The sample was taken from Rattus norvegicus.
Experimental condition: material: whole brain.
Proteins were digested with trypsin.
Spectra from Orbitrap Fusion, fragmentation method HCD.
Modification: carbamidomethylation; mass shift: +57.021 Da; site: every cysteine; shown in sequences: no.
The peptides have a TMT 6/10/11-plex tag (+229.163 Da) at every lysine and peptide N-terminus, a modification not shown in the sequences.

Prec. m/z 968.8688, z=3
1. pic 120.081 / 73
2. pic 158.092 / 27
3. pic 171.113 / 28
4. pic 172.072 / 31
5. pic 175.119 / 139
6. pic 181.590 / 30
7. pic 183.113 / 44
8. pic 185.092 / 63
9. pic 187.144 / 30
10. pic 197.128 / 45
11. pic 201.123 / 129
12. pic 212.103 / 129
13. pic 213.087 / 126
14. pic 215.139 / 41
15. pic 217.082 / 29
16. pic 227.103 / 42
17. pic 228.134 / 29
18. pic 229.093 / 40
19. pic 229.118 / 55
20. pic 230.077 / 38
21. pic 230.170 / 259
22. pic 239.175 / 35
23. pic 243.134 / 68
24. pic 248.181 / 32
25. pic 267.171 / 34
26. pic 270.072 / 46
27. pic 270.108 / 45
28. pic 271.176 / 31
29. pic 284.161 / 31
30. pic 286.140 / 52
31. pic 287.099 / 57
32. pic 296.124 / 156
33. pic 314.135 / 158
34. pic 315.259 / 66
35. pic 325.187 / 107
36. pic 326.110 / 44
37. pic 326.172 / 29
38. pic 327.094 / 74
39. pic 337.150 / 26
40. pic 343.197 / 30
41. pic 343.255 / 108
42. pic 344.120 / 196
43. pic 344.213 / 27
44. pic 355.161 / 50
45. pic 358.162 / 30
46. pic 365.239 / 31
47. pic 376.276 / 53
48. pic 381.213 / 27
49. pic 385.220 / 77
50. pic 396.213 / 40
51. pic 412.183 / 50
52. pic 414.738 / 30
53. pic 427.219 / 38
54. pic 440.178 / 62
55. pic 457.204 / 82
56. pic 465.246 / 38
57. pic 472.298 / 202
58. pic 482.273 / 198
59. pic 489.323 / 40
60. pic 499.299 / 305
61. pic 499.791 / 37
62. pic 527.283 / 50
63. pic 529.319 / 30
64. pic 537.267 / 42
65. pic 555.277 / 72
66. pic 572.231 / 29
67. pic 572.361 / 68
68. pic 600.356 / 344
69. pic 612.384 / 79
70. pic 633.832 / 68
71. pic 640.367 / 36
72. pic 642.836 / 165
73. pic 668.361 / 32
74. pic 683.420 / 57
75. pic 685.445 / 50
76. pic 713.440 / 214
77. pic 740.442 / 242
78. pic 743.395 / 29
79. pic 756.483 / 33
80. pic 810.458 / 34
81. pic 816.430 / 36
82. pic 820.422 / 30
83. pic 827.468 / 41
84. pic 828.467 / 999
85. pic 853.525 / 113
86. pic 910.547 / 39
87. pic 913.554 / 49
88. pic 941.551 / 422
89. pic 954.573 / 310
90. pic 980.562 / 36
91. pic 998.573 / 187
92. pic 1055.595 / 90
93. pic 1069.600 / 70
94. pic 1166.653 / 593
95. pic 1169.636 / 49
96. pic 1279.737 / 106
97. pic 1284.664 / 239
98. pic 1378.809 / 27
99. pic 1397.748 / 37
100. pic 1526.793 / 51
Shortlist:
#1 LEQLDLGGNDLEVLPDTLGALPNLR, 99%
Modified residues: only the fixed ones
Calculated monoisotopic mass: 2903.5807 Da
Explained intensity: 82%
Backbone bonds with an ion: 22 of 24
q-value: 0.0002
Observed mass: 2903.585 Da
Order taken from the database: P22-L24
Assignments: y1 +R 175.119, y4 +PNL 499.299, y5 +L 612.384, y6 +A 683.420, y7 +G 740.442, y8 +L 853.525, y9 +T 954.573, y10 +D 1069.600, y11 +P 1166.653, y12 +L 1279.737, y12++ 640.367, y13 +V 1378.809, b1 +L 343.255, b2 +E 472.298, b3 +Q 600.356, b4 +L 713.440, b5 +D 828.467, b6 +L 941.551, b7 +G 998.573, b8 +G 1055.595, b9 +N 1169.636, b10 +D 1284.664, b11 +L 1397.748, b12 +E 1526.793, y1-NH3 158.092, y2-NH3 271.176, y3-NH3 385.220, y4-NH3 482.273, b5-H2O 810.458, b7-H2O 980.562, a1 315.259, a3 572.361, a4 685.445, a6 913.554, internal LG 171.113, internal GN 172.072, internal PD-CO 185.092, internal TL-CO 187.144, internal TL-H2O 197.128, internal LD-CO 201.123, internal PN 212.103, internal PD 213.087, internal TL 215.139, internal DT 217.082, internal NL 228.134, internal GGN 229.093, internal LD 229.118, internal ND 230.077, internal LE 243.134, internal DLG 286.140, internal GND 287.099, internal PDT-H2O 296.124, internal PDT 314.135, internal LPN 325.187, internal LPD 326.172, internal TLGA 343.197, internal GGND 344.120, internal DLE 358.162, internal LPDT 427.219, internal PDTLGA 555.277, tag ion 230.170